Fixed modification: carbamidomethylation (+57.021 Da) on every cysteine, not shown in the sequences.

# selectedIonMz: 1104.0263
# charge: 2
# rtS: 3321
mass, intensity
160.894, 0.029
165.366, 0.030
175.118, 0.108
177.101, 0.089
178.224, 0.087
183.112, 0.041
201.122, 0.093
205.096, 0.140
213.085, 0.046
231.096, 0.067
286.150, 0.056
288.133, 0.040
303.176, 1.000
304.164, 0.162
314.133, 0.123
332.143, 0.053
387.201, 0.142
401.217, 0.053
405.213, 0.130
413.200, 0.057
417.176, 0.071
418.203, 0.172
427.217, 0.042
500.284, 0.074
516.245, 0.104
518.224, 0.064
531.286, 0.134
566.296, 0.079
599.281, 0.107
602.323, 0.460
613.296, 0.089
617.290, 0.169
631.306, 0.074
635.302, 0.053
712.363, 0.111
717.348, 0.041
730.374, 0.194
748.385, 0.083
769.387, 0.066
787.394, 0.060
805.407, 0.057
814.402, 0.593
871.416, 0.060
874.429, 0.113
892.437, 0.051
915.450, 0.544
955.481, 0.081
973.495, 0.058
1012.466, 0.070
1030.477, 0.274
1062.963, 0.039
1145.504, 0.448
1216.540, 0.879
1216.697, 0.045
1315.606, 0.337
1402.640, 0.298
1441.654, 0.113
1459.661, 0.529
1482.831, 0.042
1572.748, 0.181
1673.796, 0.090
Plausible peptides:
1) GFVTETLGSVADDTPDALDQR (almost certain, 99%)
Monoisotopic mass: 2206.0390 Da | Intensity explained: 86% | Bond coverage: 19 of 20 | Observed mass: 2206.038 Da
Ions assigned: [(175.118, "y1"), (177.101, "a2"), (183.112, "internal-VT-H2O"), (201.122, "internal-VT"), (205.096, "b2"), (213.085, "internal-PD"), (231.096, "internal-TE"), (303.176, "y2"), (304.164, "b3"), (314.133, "internal-DTP"), (332.143, "internal-TET"), (387.201, "b4-H2O"), (405.213, "b4"), (418.203, "y3"), (516.245, "b5-H2O"), (531.286, "y4"), (602.323, "y5"), (617.290, "b6-H2O"), (635.302, "b6"), (717.348, "y6"), (730.374, "b7-H2O"), (748.385, "b7"), (787.394, "b8-H2O"), (805.407, "b8"), (814.402, "y7"), (874.429, "b9-H2O"), (892.437, "b9"), (915.450, "y8"), (973.495, "b10-H2O"), (1012.466, "y9-H2O"), (1030.477, "y9"), (1145.504, "y10"), (1216.540, "y11"), (1315.606, "y12"), (1402.640, "y13"), (1441.654, "y14-H2O"), (1459.661, "y14"), (1572.748, "y15"), (1673.796, "y16")]

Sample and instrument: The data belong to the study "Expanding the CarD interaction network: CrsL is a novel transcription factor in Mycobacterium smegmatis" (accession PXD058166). Organism of origin: Mycolicibacterium smegmatis. Sample details: material: cells; genotype: ApeB-FLAG; treatment: anhydrotetracycline induction; dose: 10 ng/mL anhydrotetracycline; time: stationary phase (24 h); medium: Middlebrook 7H9 with 0.2% glycerol and 0.05% Tween 80; extract: anti-FLAG immunoprecipitation eluate. Protein cleavage by trypsin. Mass spectrometer Orbitrap Fusion Lumos, fragmentation HCD.